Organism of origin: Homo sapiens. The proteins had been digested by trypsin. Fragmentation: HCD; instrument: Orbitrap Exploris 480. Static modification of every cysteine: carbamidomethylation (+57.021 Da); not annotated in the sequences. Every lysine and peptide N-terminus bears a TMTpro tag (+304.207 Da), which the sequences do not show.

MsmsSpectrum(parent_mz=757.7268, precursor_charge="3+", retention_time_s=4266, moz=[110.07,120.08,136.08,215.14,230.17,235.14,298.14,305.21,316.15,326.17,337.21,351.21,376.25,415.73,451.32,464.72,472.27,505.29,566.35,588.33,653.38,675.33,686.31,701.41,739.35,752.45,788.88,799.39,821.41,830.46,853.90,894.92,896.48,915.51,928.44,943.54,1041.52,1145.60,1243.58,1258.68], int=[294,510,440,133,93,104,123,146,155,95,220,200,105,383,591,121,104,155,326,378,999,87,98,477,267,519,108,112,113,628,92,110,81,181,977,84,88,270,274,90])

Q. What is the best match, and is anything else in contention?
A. AET(ph)LELSDLYVSDK - 99%

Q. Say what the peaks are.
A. 136.08 is imm Y, 298.14 is internal LSD-H2O, 305.21 is whole tag, 316.15 is internal LSD, 376.25 is b1, 451.32 is y1, 505.29 is b2, 566.35 is y2, 588.33 is b3-H3PO4, 653.38 is y3, 686.31 is b3, 701.41 is b4-H3PO4, 752.45 is y4, 799.39 is b4, 830.46 is b5-H3PO4, 915.51 is y5, 928.44 is b5, 943.54 is b6-H3PO4, 1041.52 is b6, 1145.60 is b8-H3PO4, 1243.58 is b8, 1258.68 is b9-H3PO4

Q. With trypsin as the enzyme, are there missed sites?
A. Count: 0.